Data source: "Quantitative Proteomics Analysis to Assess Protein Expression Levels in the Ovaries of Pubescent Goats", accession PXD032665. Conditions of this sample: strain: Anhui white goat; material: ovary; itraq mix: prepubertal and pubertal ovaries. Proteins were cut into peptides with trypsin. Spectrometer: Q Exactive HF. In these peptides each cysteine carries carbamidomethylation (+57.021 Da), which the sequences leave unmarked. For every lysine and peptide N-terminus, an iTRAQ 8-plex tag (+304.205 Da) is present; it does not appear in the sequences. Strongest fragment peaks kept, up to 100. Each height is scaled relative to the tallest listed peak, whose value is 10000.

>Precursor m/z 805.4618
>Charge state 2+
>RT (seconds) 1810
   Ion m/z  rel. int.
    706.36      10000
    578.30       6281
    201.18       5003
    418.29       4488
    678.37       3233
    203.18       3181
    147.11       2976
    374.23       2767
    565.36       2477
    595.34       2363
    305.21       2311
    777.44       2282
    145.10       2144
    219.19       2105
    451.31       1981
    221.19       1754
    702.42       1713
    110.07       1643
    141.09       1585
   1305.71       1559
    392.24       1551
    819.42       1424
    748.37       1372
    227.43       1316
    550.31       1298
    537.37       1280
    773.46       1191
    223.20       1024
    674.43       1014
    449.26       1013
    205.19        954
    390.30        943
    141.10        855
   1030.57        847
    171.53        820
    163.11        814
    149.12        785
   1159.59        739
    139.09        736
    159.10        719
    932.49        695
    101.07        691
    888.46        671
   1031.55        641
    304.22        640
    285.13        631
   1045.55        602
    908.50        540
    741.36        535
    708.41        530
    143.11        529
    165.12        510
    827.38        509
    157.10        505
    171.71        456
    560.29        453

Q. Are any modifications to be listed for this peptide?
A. None to report.

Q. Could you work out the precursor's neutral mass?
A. The calculation (m/z − 1.00728) × 2 returns 1608.909 Da.

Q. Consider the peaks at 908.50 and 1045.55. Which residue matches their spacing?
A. The two peaks differ by 137.05; this matches histidine (H), residue mass 137.06.

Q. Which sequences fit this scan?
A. LFHAEQEK
Probability correct: 0.99

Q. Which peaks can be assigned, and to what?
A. immonium Q at 101.07, immonium H at 110.07, cleaved tag at 305.21, a1 at 390.30, b1 at 418.29, y1 at 451.31, a2 at 537.37, b2 at 565.36, a3 at 674.43, b3 at 702.42, y3 at 708.41, b4 at 773.46, y5 at 908.50, b6 at 1030.57, y6 at 1045.55, b7 at 1159.59

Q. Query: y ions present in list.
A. y1, y3, y5 and y6.

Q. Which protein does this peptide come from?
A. Inositol 1,4,5-trisphosphate receptor (ITPR1, A0A452F520), residues 242 to 249; number of other genes with the same peptide: 20.

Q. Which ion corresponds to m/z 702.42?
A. Assignment for m/z 702.42: b3, i.e. the first 3 residues (LFH), charge 1+.